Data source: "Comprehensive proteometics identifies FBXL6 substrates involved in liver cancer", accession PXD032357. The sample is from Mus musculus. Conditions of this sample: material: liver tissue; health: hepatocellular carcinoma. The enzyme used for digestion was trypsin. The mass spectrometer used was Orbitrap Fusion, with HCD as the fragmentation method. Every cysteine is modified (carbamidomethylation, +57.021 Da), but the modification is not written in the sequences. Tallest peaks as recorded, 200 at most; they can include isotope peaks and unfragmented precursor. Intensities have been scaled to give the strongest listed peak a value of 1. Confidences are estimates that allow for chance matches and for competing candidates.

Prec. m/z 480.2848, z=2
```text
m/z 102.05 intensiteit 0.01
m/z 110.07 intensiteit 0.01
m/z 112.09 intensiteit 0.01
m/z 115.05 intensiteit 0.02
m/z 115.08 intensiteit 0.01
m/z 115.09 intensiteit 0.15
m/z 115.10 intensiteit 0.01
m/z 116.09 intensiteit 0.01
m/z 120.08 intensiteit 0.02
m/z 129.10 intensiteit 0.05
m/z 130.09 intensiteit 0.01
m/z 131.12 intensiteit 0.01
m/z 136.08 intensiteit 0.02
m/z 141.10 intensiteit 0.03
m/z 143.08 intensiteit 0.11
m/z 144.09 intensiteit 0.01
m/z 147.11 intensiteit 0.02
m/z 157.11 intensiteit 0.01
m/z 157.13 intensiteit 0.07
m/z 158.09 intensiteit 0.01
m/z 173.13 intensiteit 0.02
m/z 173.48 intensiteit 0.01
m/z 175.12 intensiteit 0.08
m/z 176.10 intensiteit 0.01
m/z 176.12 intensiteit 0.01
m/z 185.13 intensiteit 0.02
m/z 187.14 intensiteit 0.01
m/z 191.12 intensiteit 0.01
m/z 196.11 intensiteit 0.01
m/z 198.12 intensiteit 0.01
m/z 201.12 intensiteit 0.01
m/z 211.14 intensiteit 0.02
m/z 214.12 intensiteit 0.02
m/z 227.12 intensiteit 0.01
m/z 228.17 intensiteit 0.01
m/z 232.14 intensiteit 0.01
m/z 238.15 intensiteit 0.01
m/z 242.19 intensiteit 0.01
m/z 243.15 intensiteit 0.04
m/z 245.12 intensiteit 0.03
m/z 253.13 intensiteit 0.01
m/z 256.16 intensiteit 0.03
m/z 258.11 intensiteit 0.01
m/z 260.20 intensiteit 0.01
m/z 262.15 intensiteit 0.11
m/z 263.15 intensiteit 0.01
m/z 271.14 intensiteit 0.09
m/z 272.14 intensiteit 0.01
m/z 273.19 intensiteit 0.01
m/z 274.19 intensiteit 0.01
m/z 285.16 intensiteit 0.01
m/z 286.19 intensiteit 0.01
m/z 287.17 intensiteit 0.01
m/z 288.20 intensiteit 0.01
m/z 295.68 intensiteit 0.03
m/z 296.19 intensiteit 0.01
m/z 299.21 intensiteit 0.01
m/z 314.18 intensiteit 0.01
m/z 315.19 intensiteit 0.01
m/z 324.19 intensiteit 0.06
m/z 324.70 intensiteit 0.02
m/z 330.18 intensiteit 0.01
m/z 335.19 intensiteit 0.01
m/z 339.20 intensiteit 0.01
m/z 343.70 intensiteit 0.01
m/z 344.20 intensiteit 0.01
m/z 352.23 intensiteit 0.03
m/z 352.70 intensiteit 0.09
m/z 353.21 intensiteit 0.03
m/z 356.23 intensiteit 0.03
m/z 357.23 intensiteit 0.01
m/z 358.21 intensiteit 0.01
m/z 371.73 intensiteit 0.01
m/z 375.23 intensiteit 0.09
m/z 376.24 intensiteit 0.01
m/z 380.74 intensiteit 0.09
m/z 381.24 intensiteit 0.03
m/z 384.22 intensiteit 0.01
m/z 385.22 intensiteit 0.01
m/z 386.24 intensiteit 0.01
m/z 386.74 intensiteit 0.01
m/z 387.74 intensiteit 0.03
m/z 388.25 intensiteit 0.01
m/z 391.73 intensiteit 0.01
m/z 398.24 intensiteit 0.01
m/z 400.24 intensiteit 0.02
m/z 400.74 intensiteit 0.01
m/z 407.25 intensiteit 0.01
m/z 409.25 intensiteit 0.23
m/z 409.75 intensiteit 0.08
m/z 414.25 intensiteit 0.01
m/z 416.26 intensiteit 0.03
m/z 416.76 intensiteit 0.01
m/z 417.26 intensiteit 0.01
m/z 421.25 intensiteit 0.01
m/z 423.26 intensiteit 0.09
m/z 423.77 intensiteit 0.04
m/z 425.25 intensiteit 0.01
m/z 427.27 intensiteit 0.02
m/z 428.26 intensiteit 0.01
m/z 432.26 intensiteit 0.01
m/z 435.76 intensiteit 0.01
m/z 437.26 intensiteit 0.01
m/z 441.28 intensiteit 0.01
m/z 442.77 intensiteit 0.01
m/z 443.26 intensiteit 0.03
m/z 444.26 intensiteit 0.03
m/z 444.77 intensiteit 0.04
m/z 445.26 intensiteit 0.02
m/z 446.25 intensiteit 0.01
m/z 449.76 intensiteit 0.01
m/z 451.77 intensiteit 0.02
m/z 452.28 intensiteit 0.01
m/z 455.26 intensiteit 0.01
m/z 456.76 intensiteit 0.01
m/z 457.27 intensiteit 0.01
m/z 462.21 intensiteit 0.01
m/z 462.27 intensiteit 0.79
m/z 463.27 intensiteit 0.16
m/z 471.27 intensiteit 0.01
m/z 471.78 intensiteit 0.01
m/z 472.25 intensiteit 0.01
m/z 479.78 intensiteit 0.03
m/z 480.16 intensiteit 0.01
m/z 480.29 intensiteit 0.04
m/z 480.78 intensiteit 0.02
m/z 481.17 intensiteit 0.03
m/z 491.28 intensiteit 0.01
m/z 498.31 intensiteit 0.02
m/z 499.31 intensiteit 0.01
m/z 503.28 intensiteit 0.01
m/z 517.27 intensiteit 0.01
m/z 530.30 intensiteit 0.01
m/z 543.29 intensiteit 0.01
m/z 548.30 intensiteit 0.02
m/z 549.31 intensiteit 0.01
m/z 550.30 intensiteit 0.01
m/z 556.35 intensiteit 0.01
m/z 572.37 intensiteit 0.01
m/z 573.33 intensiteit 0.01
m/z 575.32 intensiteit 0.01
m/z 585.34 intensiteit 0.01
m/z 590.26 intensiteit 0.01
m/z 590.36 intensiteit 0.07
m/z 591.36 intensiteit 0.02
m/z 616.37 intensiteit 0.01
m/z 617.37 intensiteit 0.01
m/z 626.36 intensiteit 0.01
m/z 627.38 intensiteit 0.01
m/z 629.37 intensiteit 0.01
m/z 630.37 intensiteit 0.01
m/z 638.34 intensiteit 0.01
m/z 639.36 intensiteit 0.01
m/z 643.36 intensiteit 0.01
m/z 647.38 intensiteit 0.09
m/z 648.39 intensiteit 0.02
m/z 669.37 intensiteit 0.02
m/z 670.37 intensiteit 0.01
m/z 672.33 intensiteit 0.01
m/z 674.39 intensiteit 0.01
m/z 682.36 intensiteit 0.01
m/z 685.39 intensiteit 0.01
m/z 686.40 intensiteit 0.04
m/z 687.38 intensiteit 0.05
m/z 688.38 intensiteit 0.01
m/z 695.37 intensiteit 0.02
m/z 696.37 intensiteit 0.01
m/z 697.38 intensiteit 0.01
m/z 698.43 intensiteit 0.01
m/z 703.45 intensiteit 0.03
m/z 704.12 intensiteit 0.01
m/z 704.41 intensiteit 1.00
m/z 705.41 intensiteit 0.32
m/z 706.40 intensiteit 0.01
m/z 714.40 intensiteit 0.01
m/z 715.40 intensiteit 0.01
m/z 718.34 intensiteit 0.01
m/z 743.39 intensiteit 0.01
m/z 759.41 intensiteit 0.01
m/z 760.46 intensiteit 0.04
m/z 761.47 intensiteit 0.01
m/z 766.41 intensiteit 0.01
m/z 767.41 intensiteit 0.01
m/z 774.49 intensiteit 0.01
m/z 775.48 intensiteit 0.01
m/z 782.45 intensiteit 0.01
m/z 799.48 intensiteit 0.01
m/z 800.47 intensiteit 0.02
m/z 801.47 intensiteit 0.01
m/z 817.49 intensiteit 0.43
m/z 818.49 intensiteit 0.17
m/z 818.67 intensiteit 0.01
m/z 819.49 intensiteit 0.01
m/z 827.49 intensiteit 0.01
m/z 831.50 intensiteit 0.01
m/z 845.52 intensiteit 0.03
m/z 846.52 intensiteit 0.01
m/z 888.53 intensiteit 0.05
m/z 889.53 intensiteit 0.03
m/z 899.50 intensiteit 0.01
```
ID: AAIK[GG]SLSR
ID confidence: 99%
Modifications: a diglycine remnant of ubiquitin on K4
Formula: C40H74N14O13
Calculated mass: 958.5560 Da
Explained intensity: 71%
Bonds covered: 7 of 7
Neutral mass: 958.555 Da
Residues whose order the peaks leave open: none
Fragment assignments: immonium R-NH3 = 112.09, a2 = 115.09, a2 isotope = 116.09, b2 = 143.08, b2 isotope = 144.09, y1-H2O = 157.11, int. AI-CO = 157.13, y1-NH3 = 158.09, int. SL-CO = 173.13, y1 = 175.12, y1 isotope = 176.12, int. AI = 185.13, int. SL = 201.12, a3 = 228.17, b3-H2O = 238.15, y2-NH3 = 245.12, b3 = 256.16, y2 = 262.15, y2 isotope = 263.15, int. K[GG]S = 330.18, y5-H2O++ = 343.70, y5++ = 352.70, y5++ isotope = 353.21, int. IK[GG] = 356.23, y3-H2O = 357.23, y3-NH3 = 358.21, y3 = 375.23, y3 isotope = 376.24, b7-H2O++ = 384.22, y6-H2O++ = 400.24, y6-H2O++ isotope = 400.74, y6++ = 409.25, y6++ isotope = 409.75, int. IK[GG]S-H2O = 425.25, y7-H2O++ = 435.76, int. IK[GG]S = 443.26, y4-H2O = 444.26, y7++ = 444.77, y4 = 462.27, y4 isotope = 463.27, parent++ = 480.29, parent++ isotope = 480.78, b4 = 498.31, b4 isotope = 499.31, int. IK[GG]SL = 556.35, y5-H2O = 686.40, y5-NH3 = 687.38, y5-NH3 isotope = 688.38, y5 = 704.41, y5 isotope = 705.41, y5 2nd isotope = 706.40, y6-H2O = 799.48, y6-NH3 = 800.47, y6-NH3 isotope = 801.47, y6 = 817.49, y6 isotope = 818.49, y6 2nd isotope = 819.49, y7 = 888.53, y7 isotope = 889.53